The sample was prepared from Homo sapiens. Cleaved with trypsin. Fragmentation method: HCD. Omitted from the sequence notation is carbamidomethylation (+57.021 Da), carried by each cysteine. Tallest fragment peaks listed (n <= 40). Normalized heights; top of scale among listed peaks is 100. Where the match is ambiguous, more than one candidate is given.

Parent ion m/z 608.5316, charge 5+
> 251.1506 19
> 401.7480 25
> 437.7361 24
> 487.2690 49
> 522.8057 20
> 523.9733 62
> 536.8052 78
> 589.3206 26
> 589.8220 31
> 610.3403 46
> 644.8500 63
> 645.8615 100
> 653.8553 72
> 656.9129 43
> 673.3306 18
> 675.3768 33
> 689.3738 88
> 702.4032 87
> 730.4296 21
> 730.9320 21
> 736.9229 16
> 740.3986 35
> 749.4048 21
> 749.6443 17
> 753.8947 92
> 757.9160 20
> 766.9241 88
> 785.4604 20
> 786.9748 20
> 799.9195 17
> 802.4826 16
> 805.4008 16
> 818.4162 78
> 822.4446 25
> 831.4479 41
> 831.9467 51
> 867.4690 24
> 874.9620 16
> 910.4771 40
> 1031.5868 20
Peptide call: FRQARSQVVFSAEELIYPDRRLETK - fairly high, 90%
Formula: C135H216N40O40 | Calculated mass: 3037.6098 Da | Bonds covered: 11 of 24 | Observed mass: 3037.622 Da
Fragment annotation:
401.75 → y6++
437.74 → b7++
487.27 → b8++
536.81 → b9++
589.32 → y9++
589.82 → y9++ M+1
610.34 → b10++
644.85 → b11-H2O++
645.86 → y10++
653.86 → b11++
689.37 → b12++
702.40 → y11++
753.89 → b13++
757.92 → y12-H2O++
766.92 → y12++
785.46 → y6-NH3
802.48 → y6
818.42 → b14++
822.44 → y13-H2O++
831.45 → y13++
831.95 → y13++ M+1
874.96 → b15++
910.48 → y15++